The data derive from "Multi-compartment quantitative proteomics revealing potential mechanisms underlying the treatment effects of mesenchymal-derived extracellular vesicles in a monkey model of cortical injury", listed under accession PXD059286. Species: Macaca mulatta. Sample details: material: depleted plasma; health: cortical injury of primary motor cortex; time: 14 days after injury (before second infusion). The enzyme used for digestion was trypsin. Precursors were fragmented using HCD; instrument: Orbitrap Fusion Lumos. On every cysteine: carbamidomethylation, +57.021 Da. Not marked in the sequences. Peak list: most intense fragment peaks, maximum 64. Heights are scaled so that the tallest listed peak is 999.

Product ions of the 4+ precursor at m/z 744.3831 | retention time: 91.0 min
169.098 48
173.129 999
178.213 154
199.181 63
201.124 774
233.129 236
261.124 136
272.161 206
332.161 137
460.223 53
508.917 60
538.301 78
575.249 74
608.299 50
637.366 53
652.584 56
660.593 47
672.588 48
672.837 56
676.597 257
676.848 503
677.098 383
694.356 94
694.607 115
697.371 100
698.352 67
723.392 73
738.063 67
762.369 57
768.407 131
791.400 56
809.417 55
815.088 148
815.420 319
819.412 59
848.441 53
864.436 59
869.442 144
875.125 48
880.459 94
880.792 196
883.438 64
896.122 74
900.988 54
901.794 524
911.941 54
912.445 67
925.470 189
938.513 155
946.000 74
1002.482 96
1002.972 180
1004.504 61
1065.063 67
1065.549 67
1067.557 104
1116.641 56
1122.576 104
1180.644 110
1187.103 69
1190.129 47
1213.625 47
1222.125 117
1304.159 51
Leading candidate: SLAPYAQDAQEKLNHQLEGLAFQM(+15.99)KK
Estimated probability: 0.99
Chemical formula: C131H208N36O41S
Error: +0.5 ppm
Matched intensity: 73%
Observed mass: 2973.503 Da
Interpreted peaks:
173.129 a2
201.124 b2
901.794 y23 3+
676.848 y23 4+ M+1
677.098 y23 4+ M+2
815.420 y21 3+ M+1
676.597 y23 4+
233.129 y5 3+
272.161 b3
925.470 y24 3+
938.513 y8
815.088 y21 3+
869.442 y22 3+
332.161 internal APY
261.124 internal PY
768.407 y6
1222.125 y21 2+
694.607 y24 4+ M+1
1180.644 y10
1067.557 y9
1122.576 y19 2+
697.371 y5
694.356 y24 4+
575.249 internal PYAQD
1065.063 y18 2+
1116.641 y10-CH4SO
791.400 y20 3+
900.988 y15 2+
460.223 internal PYAQ
169.098 internal AP
1190.129 y21-CH4SO 2+